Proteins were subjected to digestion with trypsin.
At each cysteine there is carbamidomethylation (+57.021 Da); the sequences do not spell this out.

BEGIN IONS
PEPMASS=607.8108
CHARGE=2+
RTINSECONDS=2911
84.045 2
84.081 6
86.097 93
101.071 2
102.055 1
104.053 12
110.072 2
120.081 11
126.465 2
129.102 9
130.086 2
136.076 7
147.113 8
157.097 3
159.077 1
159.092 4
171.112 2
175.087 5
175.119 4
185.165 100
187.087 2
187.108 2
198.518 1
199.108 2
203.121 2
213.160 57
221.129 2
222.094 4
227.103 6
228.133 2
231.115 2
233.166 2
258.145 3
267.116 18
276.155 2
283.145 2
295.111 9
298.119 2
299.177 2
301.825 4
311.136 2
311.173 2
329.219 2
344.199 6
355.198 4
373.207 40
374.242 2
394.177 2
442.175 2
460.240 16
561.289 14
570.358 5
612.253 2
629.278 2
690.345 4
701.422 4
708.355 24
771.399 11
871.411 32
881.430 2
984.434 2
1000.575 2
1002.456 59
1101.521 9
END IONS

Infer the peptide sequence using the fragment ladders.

At charge 2+, a precursor m/z of 607.8108 gives a neutral mass of 1213.607 Da.

With water plus a proton (19.018) as the starting point, the y ladder from the C-terminus reads:
y1 147.113: +128.095 = K
y2 276.155: +129.042 = E
y3 373.207: +97.052 = P
y4 460.240: +87.033 = S
y5 561.289: +101.049 = T
y6 708.355: +147.066 = F
y7 871.411: +163.056 = Y
y8 1002.456: +131.045 = M
y9 1101.521: +99.065 = V
MH+ - last y ion: 113.09 = L/I

b fragments, read from the N-terminus, starting with one proton (1.007):
b2 213.160: +212.153 = possibly L/I + V
b3 344.199: +131.039 = M

The sequence assigned to this spectrum is IVMYFTSPEK, and its computed mass is 1213.605 Da. These steps cannot tell L from I.

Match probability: 99%
Peak identities: 84.05: Imm-E-H2O, 84.08: Imm-K-NH3, 86.10: Imm-L/I, 102.06: Imm-E, 104.05: Imm-M, 120.08: Imm-F, 129.10: y1-H2O, 130.09: y1-NH3, 136.08: Imm-Y, 147.11: y1, 185.17: a2, 199.11: int PE-CO, 203.12: int VM-CO, 213.16: b2, 227.10: int PE, 231.12: int VM, 258.15: y2-H2O, 267.12: int MY-CO, 276.16: y2, 283.15: int YF-CO, 295.11: int MY, 311.14: int YF, 344.20: b3, 355.20: y3-H2O, 373.21: y3, 394.18: int VMY, 460.24: y4, 561.29: y5, 690.35: y6-H2O, 708.36: y6, 871.41: y7, 984.43: y8-H2O, 1002.46: y8, 1101.52: y9